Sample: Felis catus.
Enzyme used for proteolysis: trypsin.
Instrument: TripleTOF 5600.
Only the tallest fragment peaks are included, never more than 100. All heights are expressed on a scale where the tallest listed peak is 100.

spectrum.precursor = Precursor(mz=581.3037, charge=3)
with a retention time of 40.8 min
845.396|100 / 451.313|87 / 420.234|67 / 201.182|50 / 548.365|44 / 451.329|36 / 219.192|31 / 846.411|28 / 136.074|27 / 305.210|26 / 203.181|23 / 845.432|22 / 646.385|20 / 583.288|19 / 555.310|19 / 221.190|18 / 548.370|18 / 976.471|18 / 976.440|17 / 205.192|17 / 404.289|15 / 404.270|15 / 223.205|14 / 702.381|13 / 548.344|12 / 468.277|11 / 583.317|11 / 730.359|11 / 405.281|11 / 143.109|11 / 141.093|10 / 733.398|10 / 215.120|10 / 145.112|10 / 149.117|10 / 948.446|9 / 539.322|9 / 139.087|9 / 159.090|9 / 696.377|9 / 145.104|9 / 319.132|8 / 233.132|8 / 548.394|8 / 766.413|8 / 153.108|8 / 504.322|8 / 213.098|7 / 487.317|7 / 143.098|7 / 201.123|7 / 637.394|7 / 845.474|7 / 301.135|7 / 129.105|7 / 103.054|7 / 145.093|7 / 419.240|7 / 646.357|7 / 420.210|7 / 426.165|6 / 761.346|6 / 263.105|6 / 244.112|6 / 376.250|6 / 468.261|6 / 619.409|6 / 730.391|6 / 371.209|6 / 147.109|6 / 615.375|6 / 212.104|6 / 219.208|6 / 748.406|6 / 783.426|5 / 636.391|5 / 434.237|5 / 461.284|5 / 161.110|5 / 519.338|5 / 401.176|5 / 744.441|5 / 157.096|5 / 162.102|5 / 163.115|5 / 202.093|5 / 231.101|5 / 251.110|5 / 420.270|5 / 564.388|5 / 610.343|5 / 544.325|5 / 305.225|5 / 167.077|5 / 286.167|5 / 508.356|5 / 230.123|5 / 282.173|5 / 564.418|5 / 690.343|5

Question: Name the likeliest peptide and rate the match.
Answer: (+304.21)-DYFDMFAPK(+304.21)
Conf.: secure

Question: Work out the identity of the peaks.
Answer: y1 451.313, y2 548.370, y3 619.409, b1 420.234, b3 730.359, b4 845.396, b5 976.440, a2 555.310, a3 702.381, a5 948.446, int(YFD) 426.165, immonium Y 136.074, tag ion 305.210

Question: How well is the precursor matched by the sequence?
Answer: The mass error is -6.5 ppm, as the calculated m/z is 581.3075.

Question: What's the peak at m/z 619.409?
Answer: For m/z 619.409, the assignment is y3: the last 3 residues (APK), charge 1+.

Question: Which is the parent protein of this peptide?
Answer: Paxillin (PXN, A0ABI7ZX44), residues 965 to 973.